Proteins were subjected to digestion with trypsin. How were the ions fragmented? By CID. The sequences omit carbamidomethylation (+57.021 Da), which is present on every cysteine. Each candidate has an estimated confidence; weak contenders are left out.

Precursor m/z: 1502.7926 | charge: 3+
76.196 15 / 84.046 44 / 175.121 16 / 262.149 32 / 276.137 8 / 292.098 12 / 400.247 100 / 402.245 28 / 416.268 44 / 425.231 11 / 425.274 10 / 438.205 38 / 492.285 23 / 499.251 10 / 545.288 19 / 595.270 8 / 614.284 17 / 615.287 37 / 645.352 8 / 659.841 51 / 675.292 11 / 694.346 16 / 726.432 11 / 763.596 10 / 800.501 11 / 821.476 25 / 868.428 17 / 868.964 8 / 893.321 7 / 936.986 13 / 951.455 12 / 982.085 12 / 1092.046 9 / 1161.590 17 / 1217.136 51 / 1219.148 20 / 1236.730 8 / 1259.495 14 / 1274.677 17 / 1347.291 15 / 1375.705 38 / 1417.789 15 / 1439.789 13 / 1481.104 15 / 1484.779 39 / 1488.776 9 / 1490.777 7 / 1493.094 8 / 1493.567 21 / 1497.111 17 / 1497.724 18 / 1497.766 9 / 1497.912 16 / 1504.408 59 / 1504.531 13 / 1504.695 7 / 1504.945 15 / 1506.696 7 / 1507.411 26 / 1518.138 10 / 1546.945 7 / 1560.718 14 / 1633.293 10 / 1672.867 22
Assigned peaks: 175.121 y1 +R, 262.149 y2 +S, 694.346 y6, 951.455 y9 +AAD, 1161.590 y11 +PI, 1274.677 y12 +L, 1375.705 y13 +T, 499.251 b4, 614.284 b5 +D, 1219.148 b21(2+), 1672.867 b29(2+), 1488.776 b26-NH3(2+), 615.287 b5 13C
Top hit: IRNDDLNYIQTLLTVSLTLHLLQADEHTLPIAADLMTSSR isolated at M+1
Confidence: 50%
Runners-up: IRNDDLNYIQTLLTVSLTLHLLQ[Deamidated]ADEHTLPIAADLMTSSR (confidence 5%); something unlisted (confidence 45%)
Either deamidation, or the instrument picked a heavier isotope.
Observed mass: 4505.356 Da (M+1 peak)